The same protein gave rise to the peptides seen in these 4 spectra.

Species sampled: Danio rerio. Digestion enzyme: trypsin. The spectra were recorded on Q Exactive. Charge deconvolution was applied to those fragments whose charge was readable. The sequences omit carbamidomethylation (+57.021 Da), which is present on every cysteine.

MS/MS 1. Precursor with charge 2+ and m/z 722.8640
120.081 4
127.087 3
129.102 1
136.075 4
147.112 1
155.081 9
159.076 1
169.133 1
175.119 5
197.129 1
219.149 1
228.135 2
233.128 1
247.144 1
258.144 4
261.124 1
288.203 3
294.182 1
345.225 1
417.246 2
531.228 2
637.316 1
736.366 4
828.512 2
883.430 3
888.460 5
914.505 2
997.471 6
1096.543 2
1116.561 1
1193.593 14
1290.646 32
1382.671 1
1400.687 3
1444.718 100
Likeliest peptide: PGPPVNFGFDEIR
Certainty: 99%
Assigned peaks: {"1444.718": "precursor", "1290.646": "y11", "1193.593": "y10", "155.081": "b2", "997.471": "y8", "175.119": "y1", "120.081": "immonium F", "736.366": "y6", "288.203": "y2", "883.430": "y7", "127.087": "a2", "1096.543": "y9", "417.246": "y3", "294.182": "int(PPV)", "637.316": "y11-NH3^2+"}

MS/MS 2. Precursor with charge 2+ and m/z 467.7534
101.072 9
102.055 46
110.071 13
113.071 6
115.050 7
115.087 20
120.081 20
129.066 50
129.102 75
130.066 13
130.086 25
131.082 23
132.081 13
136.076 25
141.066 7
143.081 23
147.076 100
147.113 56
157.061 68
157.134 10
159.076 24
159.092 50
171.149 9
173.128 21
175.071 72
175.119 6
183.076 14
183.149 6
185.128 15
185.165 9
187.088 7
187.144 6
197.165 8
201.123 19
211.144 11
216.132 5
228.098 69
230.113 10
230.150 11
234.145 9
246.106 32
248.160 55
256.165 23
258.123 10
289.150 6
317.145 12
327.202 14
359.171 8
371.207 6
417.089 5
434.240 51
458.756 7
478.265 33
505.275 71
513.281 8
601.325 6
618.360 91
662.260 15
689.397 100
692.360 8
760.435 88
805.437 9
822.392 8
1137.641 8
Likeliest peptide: SSAALAWTK
Certainty: 99%
Assigned peaks: {"689.397": "y6", "147.076": "a2", "618.360": "y5", "760.435": "y7", "129.102": "y1-H2O", "175.071": "b2", "505.275": "y4", "228.098": "b3-H2O", "157.061": "b2-H2O", "147.113": "y1", "248.160": "y2", "434.240": "y3", "159.092": "immonium W", "246.106": "b3", "130.086": "y1-NH3", "159.076": "int(SA)", "256.165": "int(AAL)", "131.082": "int(SA-CO)", "143.081": "int(AA)", "115.087": "int(AA-CO)", "185.128": "int(AL)", "327.202": "int(AALA)", "317.145": "b4", "230.150": "y2-H2O", "258.123": "int(AW)", "230.113": "int(SAA)", "157.134": "int(AL-CO)", "359.171": "int(AWT)", "141.066": "int(SA-H2O)", "371.207": "int(LAW)", "289.150": "a4"}

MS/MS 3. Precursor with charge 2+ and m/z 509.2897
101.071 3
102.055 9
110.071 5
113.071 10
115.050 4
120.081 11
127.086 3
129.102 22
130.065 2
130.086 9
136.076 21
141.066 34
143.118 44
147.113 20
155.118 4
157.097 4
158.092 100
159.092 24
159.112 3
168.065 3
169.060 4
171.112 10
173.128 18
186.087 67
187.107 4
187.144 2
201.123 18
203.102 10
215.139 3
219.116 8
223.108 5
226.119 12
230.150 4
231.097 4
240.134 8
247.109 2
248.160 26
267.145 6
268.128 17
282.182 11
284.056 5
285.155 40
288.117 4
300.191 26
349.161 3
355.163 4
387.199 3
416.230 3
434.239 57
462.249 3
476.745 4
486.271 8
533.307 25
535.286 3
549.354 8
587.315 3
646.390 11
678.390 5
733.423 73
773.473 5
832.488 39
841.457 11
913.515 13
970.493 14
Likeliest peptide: NAVSLVWTK
Certainty: 99%
Assigned peaks: {"158.092": "a2", "733.423": "y6", "186.087": "b2", "434.239": "y3", "143.118": "int(AV-CO)", "285.155": "b3", "832.488": "y7", "300.191": "int(VSL)", "248.160": "y2", "533.307": "y4", "159.092": "immonium W", "129.102": "y1-H2O", "147.113": "y1", "173.128": "int(SL-CO)", "201.123": "int(SL)", "268.128": "b3-NH3", "646.390": "y5", "282.182": "int(VSL-H2O)", "171.112": "int(AV)", "130.086": "y1-NH3", "486.271": "int(SLVW)", "267.145": "b3-H2O", "187.107": "int(VS)", "230.150": "y2-H2O", "169.060": "b2-NH3", "355.163": "b4-NH3", "416.230": "y3-H2O", "387.199": "int(VWT)", "159.112": "int(VS-CO)"}

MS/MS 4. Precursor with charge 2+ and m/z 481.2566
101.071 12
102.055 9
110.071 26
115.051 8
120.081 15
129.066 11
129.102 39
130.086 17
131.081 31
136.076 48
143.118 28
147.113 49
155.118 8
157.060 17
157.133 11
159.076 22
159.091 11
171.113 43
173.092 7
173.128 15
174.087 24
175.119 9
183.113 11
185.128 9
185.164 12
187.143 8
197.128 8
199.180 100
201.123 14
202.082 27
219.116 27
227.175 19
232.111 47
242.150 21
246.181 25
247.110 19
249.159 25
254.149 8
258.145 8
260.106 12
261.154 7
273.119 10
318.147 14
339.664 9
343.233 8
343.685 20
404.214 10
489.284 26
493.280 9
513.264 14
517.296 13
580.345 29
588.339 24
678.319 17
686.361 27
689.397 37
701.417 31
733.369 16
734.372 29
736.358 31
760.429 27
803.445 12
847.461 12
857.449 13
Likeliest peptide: NSATVGWVK
Certainty: 99%
Assigned peaks: {"147.113": "y1", "129.102": "y1-H2O", "689.397": "y6", "202.082": "b2", "760.429": "y7", "489.284": "y4", "246.181": "y2", "588.339": "y5", "174.087": "a2", "130.086": "y1-NH3", "847.461": "y8", "159.091": "immonium W", "273.119": "b3", "258.145": "int(TVG)"}

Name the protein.
Titin isoform X1 (ttn.1, A0AC58GHJ4).